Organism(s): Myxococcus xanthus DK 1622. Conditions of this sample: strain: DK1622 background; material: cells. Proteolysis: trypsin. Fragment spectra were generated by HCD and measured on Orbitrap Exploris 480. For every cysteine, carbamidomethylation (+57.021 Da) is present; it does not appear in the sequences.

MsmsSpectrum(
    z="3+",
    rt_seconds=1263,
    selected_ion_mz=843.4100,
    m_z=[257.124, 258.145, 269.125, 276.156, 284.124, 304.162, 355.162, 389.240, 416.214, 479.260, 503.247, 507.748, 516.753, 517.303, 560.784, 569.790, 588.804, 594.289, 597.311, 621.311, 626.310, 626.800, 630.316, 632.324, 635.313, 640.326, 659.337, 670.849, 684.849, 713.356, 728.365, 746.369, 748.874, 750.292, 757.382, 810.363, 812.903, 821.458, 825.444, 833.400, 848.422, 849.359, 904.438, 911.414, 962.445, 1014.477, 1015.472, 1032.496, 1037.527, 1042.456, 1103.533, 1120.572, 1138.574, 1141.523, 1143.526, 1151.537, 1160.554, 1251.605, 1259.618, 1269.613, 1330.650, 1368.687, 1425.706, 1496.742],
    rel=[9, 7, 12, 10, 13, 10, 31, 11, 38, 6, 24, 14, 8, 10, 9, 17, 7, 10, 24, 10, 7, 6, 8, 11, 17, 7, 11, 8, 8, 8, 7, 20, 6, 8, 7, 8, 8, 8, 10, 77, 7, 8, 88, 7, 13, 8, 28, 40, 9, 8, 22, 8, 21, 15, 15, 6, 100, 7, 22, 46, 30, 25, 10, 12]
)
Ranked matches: {"VKPGNPLDTDTMVGAQASNDQLEK": "90%"}
Formula: C105H174N30O40S; Mass error: -5.6 ppm; Matched intensity: 73%; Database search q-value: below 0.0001; From protein: Aldehyde dehydrogenase family protein (MXAN_5040, Q1D2C8); Residues: 328-351; Organism: Myxococcus xanthus; Measured neutral mass: 2527.208 Da
Matched peaks: 1160.55 is y_11, 904.44 is y_8, 833.40 is y_7, 1269.61 is b_12, 1032.50 is y_9, 1015.47 is y_9-NH3, 1368.69 is b_13, 1259.62 is y_12, 1103.53 is y_10, 1138.57 is b_11, 746.37 is y_6, 635.31 is b_12++, 569.79 is b_11++, 1143.53 is y_11-NH3, 507.75 is y_9-H2O++, 1496.74 is b_15, 269.13 is int PGN, 632.32 is y_5, 389.24 is y_3, 276.16 is y_2, 594.29 is int PGNPLD, 1425.71 is b_14, 517.30 is y_4, 621.31 is y_12-H2O++, 257.12 is int GAQ, 1037.53 is b_10, 560.78 is b_11-H2O++, 684.85 is b_13++, 516.75 is y_9++, 812.90 is b_16++, 821.46 is b_8, 1014.48 is y_9-H2O, 1120.57 is b_11-H2O, 713.36 is b_14++, 630.32 is y_12++, 728.37 is y_6-H2O, 258.15 is y_2-H2O, 1251.61 is b_12-H2O, 626.31 is b_12-H2O++, 848.42 is b_17++, 626.80 is b_12-NH3++, 748.87 is b_15++, 479.26 is b_5-NH3